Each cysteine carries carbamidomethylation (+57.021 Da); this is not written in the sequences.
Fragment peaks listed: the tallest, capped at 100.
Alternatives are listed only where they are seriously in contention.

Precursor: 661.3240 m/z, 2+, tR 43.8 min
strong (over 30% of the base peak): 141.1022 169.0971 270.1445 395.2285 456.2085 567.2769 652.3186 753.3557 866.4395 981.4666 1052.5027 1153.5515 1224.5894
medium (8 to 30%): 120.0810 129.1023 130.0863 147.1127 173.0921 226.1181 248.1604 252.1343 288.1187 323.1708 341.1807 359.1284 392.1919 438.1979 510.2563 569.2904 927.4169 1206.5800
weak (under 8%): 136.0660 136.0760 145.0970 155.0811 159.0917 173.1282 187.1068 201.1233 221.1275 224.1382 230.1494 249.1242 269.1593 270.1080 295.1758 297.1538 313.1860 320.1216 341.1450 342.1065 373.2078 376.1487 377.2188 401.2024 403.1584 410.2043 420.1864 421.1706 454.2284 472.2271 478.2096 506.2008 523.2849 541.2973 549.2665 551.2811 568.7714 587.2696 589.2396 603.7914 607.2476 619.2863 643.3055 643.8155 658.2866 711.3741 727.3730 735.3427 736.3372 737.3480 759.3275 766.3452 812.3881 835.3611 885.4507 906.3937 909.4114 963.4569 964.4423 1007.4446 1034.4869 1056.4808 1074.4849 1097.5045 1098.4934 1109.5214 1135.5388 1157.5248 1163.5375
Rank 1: PATADIWGDFTK
Match probability: 99%
Competing matches: none close
Molecular formula: C61H88N14O19
Calculated mass: 1320.6350 Da
Mass error: -1.2 ppm
Bonds covered: 11 of 11
From protein: Adaptin ear-binding coat-associated protein 2 (NECAP2, Q9NVZ3)
Measured neutral mass: 1320.633 Da
Residues whose order the peaks leave open: none
Marked peaks:
- y10, 1153.5515
- y6, 753.3557
- b2, 169.0971
- a2, 141.1022
- y8, 981.4666
- y5, 567.2769
- y11, 1224.5894
- y9, 1052.5027
- y7, 866.4395
- b5, 456.2085
- precursor-18(2+), 652.3186
- b3, 270.1445
- y3, 395.2285
- b5-18, 438.1979
- y2, 248.1604
- y1, 147.1127
- b4-18, 323.1708
- b3-18, 252.1343
- internal TAD, 288.1187
- y4, 510.2563
- y1-18, 129.1023
- b6, 569.2904
- immonium F, 120.0810
- b4, 341.1807
- internal AT, 173.0921
- b9, 927.4169
- y1-17, 130.0863
- y11-18, 1206.5800
- b6-18, 551.2811
- immonium W, 159.0917
- y10-18, 1135.5388
- y6-18, 735.3427
- internal AT-28, 145.0970
- a6, 541.2973
- b9-18, 909.4114
- y11-18(2+), 603.7914
- y2-18, 230.1494
- internal TADI, 401.2024
- y5-18, 549.2665
- y3-18, 377.2188
- a4, 313.1860
- internal GDFT, 421.1706
- internal GDF, 320.1216
- internal WGDF, 506.2008
- y8-18, 963.4569
- internal TAD-18, 270.1080
- b10-18, 1056.4808
- y9-18, 1034.4869
- internal AT-18, 155.0811
- b11-18, 1157.5248
- b10, 1074.4849
- internal FT, 249.1242
- y10-17(2+), 568.7714
- y8-17, 964.4423
- b8, 812.3881
- internal FT-28, 221.1275

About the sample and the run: This one is from Homo sapiens. How were the ions fragmented? By HCD.